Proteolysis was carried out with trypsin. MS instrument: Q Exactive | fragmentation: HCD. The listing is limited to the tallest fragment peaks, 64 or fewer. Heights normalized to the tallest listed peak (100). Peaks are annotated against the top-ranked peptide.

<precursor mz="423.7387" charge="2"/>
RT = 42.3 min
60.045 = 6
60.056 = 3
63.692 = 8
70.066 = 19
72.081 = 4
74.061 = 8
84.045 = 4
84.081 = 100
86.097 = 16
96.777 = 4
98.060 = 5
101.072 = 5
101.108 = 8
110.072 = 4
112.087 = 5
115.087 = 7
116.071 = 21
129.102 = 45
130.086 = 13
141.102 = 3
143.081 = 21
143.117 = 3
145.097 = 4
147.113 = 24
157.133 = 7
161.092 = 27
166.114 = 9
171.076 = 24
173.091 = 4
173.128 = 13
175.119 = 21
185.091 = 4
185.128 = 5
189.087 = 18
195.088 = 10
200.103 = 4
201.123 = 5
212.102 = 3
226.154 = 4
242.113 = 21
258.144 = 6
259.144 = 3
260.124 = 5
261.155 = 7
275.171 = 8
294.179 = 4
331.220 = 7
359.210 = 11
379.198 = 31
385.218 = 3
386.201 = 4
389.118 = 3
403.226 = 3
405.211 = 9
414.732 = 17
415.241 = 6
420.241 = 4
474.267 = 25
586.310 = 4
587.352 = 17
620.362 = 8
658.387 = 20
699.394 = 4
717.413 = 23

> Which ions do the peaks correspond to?
147.113 = y1 | 275.171 = y2 | 403.226 = y3 | 474.267 = y4 | 587.352 = y5 | 294.179 = y5++ | 658.387 = y6 | 189.087 = b2 | 260.124 = b3 | 129.102 = y1-H2O | 130.086 = y1-NH3 | 258.144 = y2-NH3 | 385.218 = y3-H2O | 386.201 = y3-NH3 | 171.076 = b2-H2O | 242.113 = b3-H2O | 60.045 = a1 | 161.092 = a2 | 414.732 = parent-H2O++ | 74.061 = immonium T | 84.045 = immonium Q-NH3 | 84.081 = immonium K-NH3 | 86.097 = immonium L/I | 101.072 = immonium Q | 101.108 = immonium K

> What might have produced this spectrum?
STAIAQQK
ID confidence: 0.99
Not ruled out: none close

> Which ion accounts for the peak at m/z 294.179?
m/z 294.179 represents y5++, namely the last 5 residues (IAQQK), charge 2+.

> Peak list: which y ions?
y1, y2, y3, y4, y5 and y6.

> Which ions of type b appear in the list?
b2 and b3.

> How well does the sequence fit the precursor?
Calculation gives m/z 423.7376, hence an error of +2.6 ppm.